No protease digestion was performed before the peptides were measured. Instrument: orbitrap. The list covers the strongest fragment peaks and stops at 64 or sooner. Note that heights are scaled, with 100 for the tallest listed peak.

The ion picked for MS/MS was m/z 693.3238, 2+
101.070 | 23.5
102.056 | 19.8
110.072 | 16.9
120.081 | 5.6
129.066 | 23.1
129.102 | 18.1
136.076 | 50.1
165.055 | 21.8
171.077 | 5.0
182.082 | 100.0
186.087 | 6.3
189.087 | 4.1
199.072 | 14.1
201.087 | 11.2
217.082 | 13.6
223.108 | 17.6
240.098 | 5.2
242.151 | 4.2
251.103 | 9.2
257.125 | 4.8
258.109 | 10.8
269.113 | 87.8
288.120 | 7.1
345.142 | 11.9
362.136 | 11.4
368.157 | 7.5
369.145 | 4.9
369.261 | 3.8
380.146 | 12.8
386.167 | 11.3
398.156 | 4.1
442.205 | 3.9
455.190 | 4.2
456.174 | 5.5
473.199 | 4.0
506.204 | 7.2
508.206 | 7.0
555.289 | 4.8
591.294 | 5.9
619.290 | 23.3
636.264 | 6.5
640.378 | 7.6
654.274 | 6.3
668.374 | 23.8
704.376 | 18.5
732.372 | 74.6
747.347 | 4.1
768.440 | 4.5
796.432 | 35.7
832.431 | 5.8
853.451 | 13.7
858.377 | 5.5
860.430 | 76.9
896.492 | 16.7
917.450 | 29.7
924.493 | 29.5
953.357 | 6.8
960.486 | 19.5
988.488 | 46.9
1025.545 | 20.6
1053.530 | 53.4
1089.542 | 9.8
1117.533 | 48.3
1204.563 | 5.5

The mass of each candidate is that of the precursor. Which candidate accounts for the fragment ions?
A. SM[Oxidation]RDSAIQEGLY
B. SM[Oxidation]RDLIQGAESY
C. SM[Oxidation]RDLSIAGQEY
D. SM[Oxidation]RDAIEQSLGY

The answer is B.

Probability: 0.99
Ion assignments: 182.082 = y1 | 269.113 = y2 | 860.430 = b7 | 732.372 = b6 | 1053.530 = b10-CH4SO | 136.076 = immonium Y | 1117.533 = b10 | 988.488 = b9 | 796.432 = b7-CH4SO | 917.450 = b8 | 924.493 = b9-CH4SO | 668.374 = b6-CH4SO | 101.070 = immonium Q | 619.290 = b5 | 129.066 = int. GA | 102.056 = immonium E | 704.376 = a6 | 199.072 = int. ES-H2O | 853.451 = b8-CH4SO | 217.082 = int. ES | 380.146 = y3-H2O | 345.142 = int. GAES | 386.167 = int. QGAE | 201.087 = int. AE | 258.109 = int. GAE | 1089.542 = a10 | 251.103 = y2-H2O | 506.204 = b4 | 288.120 = int. AES | 508.206 = y5-H2O | 636.264 = y6-H2O | 654.274 = y6 | 186.087 = int. QG | 591.294 = a5 | 832.431 = a7 | 1204.563 = b11 | 240.098 = int. GAE-H2O | 171.077 = b2-CH4SO | 555.289 = b5-CH4SO | 257.125 = int. QGA | 242.151 = int. IQ | 189.087 = int. ES-CO | 398.156 = y3 | 442.205 = b4-CH4SO